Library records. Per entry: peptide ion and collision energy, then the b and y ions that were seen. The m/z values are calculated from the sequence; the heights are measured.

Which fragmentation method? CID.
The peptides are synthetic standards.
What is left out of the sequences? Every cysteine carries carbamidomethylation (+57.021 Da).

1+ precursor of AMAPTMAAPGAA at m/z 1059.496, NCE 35
<pre>
315.17 : 1 <y4>
386.20 : 3 <y5>
457.24 : 1 <y6>
472.22 : 5 <b5>
588.28 : 1 <y7>
603.26 : 6 <b6>
674.30 : 24 <b7>
745.34 : 100 <b8>
786.38 : 15 <y9>
842.39 : 5 <b9>
857.42 : 9 <y10>
899.41 : 7 <b10>
970.45 : 61 <b11>
</pre>

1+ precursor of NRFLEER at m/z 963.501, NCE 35
<pre>
531.30 : 1 <b4>
660.35 : 21 <b5>
693.36 : 4 <y5>
789.39 : 100 <b6>
849.46 : 4 <y6>
</pre>

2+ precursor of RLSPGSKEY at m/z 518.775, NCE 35
<pre>
182.08 : 4 <y1>
270.19 : 3 <b2>
311.12 : 3 <y2>
357.22 : 21 <b3>
363.72 : 2 <b7(2+)>
428.24 : 100 <b8(2+)>
439.22 : 4 <y3>
511.30 : 17 <b5>
598.33 : 26 <b6>
680.33 : 11 <y6>
726.43 : 58 <b7>
767.36 : 2 <y7>
855.47 : 3 <b8>
</pre>

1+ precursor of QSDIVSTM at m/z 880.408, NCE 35
<pre>
331.12 : 12 <b3>
338.14 : 2 <y3>
437.21 : 8 <y4>
444.21 : 29 <b4>
543.28 : 100 <b5>
550.29 : 6 <y5>
630.31 : 35 <b6>
665.32 : 3 <y6>
731.36 : 54 <b7>
</pre>

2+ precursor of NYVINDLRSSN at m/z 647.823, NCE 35
<pre>
278.11 : 24 <b2>
288.66 : 3 <y5(2+)>
307.12 : 8 <y3>
346.17 : 3 <y6(2+)>
377.18 : 71 <b3>
403.19 : 3 <y7(2+)>
459.74 : 9 <y8(2+)>
463.23 : 33 <y4>
490.27 : 23 <b4>
494.76 : 9 <b8(2+)>
509.27 : 5 <y9(2+)>
538.28 : 7 <b9(2+)>
576.31 : 27 <y5>
581.80 : 17 <b10(2+)>
590.80 : 31 <y10(2+)>
604.31 : 15 <b5>
691.34 : 13 <y6>
719.34 : 9 <b6>
805.38 : 60 <y7>
832.42 : 9 <b7>
918.46 : 100 <y8>
988.52 : 30 <b8>
1017.53 : 52 <y9>
1075.55 : 9 <b9>
1162.59 : 19 <b10>
</pre>

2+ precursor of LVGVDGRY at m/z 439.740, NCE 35
<pre>
182.08 : 2 <y1>
213.16 : 29 <b2>
270.18 : 4 <b3>
349.20 : 2 <b7(2+)>
369.25 : 11 <b4>
383.20 : 4 <y7(2+)>
395.20 : 6 <y3>
484.28 : 4 <b5>
510.23 : 27 <y4>
609.30 : 4 <y5>
666.32 : 100 <y6>
697.40 : 2 <b7>
765.39 : 2 <y7>
</pre>

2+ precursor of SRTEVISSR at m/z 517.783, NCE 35
<pre>
175.12 : 43 <y1>
231.64 : 4 <y4(2+)>
237.62 : 2 <b4(2+)>
244.14 : 33 <b2>
262.15 : 24 <y2>
287.15 : 2 <b5(2+)>
345.19 : 6 <b3>
345.69 : 6 <y6(2+)>
349.18 : 51 <y3>
387.21 : 16 <b7(2+)>
396.22 : 12 <y7(2+)>
462.27 : 59 <y4>
474.23 : 71 <b4>
561.34 : 80 <y5>
573.30 : 25 <b5>
686.38 : 61 <b6>
690.38 : 39 <y6>
773.42 : 51 <b7>
791.43 : 100 <y7>
860.45 : 55 <b8>
</pre>

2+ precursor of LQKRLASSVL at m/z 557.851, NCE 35
<pre>
231.17 : 7 <y2>
242.15 : 22 <b2>
318.20 : 1 <y3>
355.74 : 9 <b6(2+)>
370.24 : 4 <b3>
373.23 : 2 <y7(2+)>
399.25 : 12 <b7(2+)>
405.23 : 13 <y4>
437.28 : 16 <y8(2+)>
442.77 : 21 <b8(2+)>
476.27 : 3 <y5>
492.30 : 100 <b9(2+)>
501.31 : 35 <y9(2+)>
526.35 : 16 <b4>
589.36 : 1 <y6>
639.43 : 11 <b5>
710.47 : 36 <b6>
745.46 : 22 <y7>
797.50 : 10 <b7>
873.55 : 36 <y8>
884.53 : 11 <b8>
983.60 : 7 <b9>
1001.61 : 1 <y9>
</pre>

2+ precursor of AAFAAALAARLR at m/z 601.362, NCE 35
<pre>
175.12 : 21 <y1>
288.20 : 31 <y2>
290.15 : 81 <b3>
350.23 : 10 <y6(2+)>
361.19 : 48 <b4>
385.75 : 19 <y7(2+)>
421.27 : 18 <y8(2+)>
432.22 : 56 <b5>
444.30 : 13 <y3>
456.79 : 53 <y9(2+)>
503.26 : 60 <b6>
515.34 : 34 <y4>
530.32 : 100 <y10(2+)>
565.84 : 40 <y11(2+)>
586.38 : 65 <y5>
616.35 : 24 <b7>
687.38 : 19 <b8>
699.46 : 63 <y6>
758.42 : 10 <b9>
770.50 : 71 <y7>
841.54 : 45 <y8>
912.57 : 26 <y9>
914.52 : 76 <b10>
1027.60 : 90 <b11>
1059.64 : 5 <y10>
</pre>

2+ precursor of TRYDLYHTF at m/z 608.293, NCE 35
<pre>
258.16 : 3 <b2>
267.13 : 9 <y2>
268.63 : 2 <b4(2+)>
398.19 : 3 <y6(2+)>
404.19 : 8 <y3>
421.22 : 2 <b3>
475.23 : 47 <b7(2+)>
525.75 : 100 <b8(2+)>
536.25 : 20 <b4>
557.77 : 2 <y8(2+)>
567.26 : 5 <y4>
649.33 : 10 <b5>
680.34 : 7 <y5>
795.37 : 2 <y6>
812.39 : 48 <b6>
949.45 : 23 <b7>
958.43 : 2 <y7>
1050.50 : 4 <b8>
</pre>

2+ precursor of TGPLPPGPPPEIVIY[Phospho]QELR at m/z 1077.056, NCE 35
<pre>
620.34 : 1 <b7>
788.33 : 1 <y5>
795.90 : 3 <y13(2+)>
844.43 : 1 <y14(2+)>
892.95 : 100 <y15(2+)>
901.42 : 1 <y6>
998.02 : 2 <y17(2+)>
1000.49 : 1 <y7>
1436.72 : 1 <y11>
1533.77 : 3 <y12>
1590.79 : 2 <y13>
1687.85 : 2 <y14>
1784.90 : 1 <y15>
</pre>

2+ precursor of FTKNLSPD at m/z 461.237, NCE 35
<pre>
231.10 : 96 <y2>
249.12 : 12 <b2>
318.13 : 23 <y3>
377.22 : 2 <b3>
394.72 : 8 <b7(2+)>
431.21 : 1 <y4>
545.26 : 1 <y5>
604.35 : 22 <b5>
673.35 : 41 <y6>
691.38 : 100 <b6>
774.40 : 5 <y7>
</pre>

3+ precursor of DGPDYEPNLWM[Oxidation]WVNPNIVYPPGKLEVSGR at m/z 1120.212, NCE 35
<pre>
385.14 : 2 <b4>
471.77 : 1 <y9(2+)>
520.30 : 11 <y10(2+)>
547.28 : 2 <y5>
548.20 : 3 <b5>
601.83 : 5 <y11(2+)>
651.36 : 3 <y12(2+)>
660.37 : 3 <y6>
677.24 : 9 <b6>
813.45 : 10 <y15(2+)>
845.48 : 2 <y8>
870.48 : 12 <y16(2+)>
888.34 : 2 <b8>
920.01 : 6 <y17(2+)>
942.54 : 4 <y9>
1001.42 : 5 <b9>
1013.05 : 13 <y18(2+)>
1039.59 : 11 <y10>
1086.57 : 13 <y19(2+)>
1179.61 : 16 <y20(2+)>
1187.50 : 2 <b10>
1202.65 : 7 <y11>
1236.15 : 3 <y21(2+)>
1293.17 : 2 <y22(2+)>
1301.72 : 3 <y12>
1334.54 : 2 <b11>
1341.70 : 100 <y23(2+)>
1350.13 : 2 <b23(2+)>
1406.68 : 25 <b24(2+)>
1487.75 : 5 <y25(2+)>
1520.62 : 2 <b12>
1545.26 : 1 <y26(2+)>
1592.76 : 1 <b28(2+)>
1619.68 : 3 <b13>
1625.90 : 2 <y15>
1733.73 : 2 <b14>
</pre>

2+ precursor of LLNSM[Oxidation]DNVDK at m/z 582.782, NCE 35
<pre>
227.18 : 16 <b2>
262.14 : 10 <y2>
341.22 : 5 <b3>
361.21 : 3 <y3>
412.68 : 1 <y7(2+)>
428.25 : 2 <b4>
469.70 : 28 <y8(2+)>
475.25 : 7 <y4>
526.24 : 15 <y9(2+)>
590.28 : 8 <y5>
690.31 : 4 <b6>
737.31 : 10 <y6>
804.36 : 1 <b7>
824.35 : 28 <y7>
903.42 : 7 <b8>
938.39 : 100 <y8>
1018.45 : 10 <b9>
1051.47 : 3 <y9>
</pre>